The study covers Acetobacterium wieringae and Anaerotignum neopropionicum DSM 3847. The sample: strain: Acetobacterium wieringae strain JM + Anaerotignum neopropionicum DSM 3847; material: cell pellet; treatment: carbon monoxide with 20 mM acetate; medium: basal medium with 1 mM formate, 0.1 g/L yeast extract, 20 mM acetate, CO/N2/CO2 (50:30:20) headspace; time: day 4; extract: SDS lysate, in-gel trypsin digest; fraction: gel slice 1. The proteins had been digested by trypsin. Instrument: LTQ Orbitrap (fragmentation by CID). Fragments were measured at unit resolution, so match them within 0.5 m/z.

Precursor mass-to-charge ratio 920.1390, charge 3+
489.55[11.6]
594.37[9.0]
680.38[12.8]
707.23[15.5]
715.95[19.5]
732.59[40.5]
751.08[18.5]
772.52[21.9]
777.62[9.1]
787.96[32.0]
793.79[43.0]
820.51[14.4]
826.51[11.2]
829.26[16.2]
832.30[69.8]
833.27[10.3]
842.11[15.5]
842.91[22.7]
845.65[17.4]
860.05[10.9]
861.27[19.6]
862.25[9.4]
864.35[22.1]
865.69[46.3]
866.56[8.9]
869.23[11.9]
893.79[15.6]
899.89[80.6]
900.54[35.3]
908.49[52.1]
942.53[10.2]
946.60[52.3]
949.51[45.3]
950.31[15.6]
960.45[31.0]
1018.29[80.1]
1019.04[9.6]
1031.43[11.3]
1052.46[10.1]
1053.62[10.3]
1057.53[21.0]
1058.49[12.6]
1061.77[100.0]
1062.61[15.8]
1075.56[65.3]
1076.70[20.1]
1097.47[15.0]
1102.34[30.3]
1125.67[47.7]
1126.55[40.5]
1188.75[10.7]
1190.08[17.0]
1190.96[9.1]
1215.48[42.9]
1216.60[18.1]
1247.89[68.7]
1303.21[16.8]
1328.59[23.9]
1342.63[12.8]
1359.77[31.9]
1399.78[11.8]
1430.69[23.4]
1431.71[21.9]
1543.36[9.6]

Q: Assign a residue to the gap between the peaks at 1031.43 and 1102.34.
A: Gap 70.91: alanine (A), residue mass 71.04.

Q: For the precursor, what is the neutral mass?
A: From (m/z − 1.00728) × 3 we get 2757.395 Da.

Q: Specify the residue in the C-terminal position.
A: Arginine, i.e. R.

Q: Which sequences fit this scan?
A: YTDEGASHVAAIIAGNLETLNEVSKR, 0.99

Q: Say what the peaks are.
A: 489.55 is y4, 680.38 is y12 2+, 715.95 is y13 2+, 732.59 is y6, 751.08 is y22 3+, 772.52 is y14 2+, 793.79 is y23 3+, 829.26 is y15 2+, 832.30 is y24 3+, 842.91 is b17 2+, 845.65 is y7, 861.27 is b8, 862.25 is b8 isotope, 864.35 is y16 2+, 899.89 is y17 2+, 946.60 is y8, 949.51 is y18 2+, 960.45 is b9, 1018.29 is y19 2+, 1031.43 is b10, 1057.53 is y9-H2O, 1058.49 is y9-H2O isotope, 1061.77 is y20 2+, 1075.56 is y9, 1076.70 is y9 isotope, 1097.47 is y21 2+, 1102.34 is b11, 1125.67 is y22 2+, 1188.75 is y10, 1190.08 is y23 2+, 1215.48 is b12, 1216.60 is b12 isotope, 1247.89 is y24 2+, 1328.59 is b13, 1342.63 is y12-NH3, 1359.77 is y12, 1399.78 is b14, 1430.69 is y13, 1431.71 is y13 isotope